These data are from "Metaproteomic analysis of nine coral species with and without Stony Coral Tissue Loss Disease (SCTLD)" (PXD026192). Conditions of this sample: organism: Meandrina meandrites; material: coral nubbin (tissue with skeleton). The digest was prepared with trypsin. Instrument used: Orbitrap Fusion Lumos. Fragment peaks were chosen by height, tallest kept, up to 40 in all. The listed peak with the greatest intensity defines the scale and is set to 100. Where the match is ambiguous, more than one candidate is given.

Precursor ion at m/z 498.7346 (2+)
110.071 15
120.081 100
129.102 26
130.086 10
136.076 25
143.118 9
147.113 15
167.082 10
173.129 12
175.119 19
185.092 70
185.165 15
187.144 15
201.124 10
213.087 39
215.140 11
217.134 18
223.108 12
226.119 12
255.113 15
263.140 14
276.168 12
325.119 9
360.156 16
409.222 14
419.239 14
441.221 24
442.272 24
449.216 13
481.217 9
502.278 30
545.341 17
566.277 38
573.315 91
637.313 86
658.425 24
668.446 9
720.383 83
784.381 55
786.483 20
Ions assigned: 263.140 [y(2)+ +PF] | 419.239 [y(3)+ +R] | 566.277 [y(4)+ +M[Oxidation]] | 637.313 [y(5)+ +A] | 784.381 [y(6)+ +F] | 441.221 [y(7)++ +P] | 213.087 [b(2)+ +DP] | 360.156 [b(3)+ +F] | 502.278 [y(4)-CH4SO+] | 573.315 [y(5)-CH4SO+] | 720.383 [y(6)-CH4SO+] | 409.222 [y(7)-CH4SO++] | 185.092 [a(2)+] | 120.081 [imm. F]
Match: DPFAM[Oxidation]RPF (prob. 0.99)
Molecular formula: C46H65N11O12S; Theoretical neutral mass: 995.4535 Da; Error: +1.2 ppm; Matched intensity: 64%; Cleavages seen: 6 of 7; Cleavage: one end was not made by the enzyme; Order not shown by the fragments: P7-F8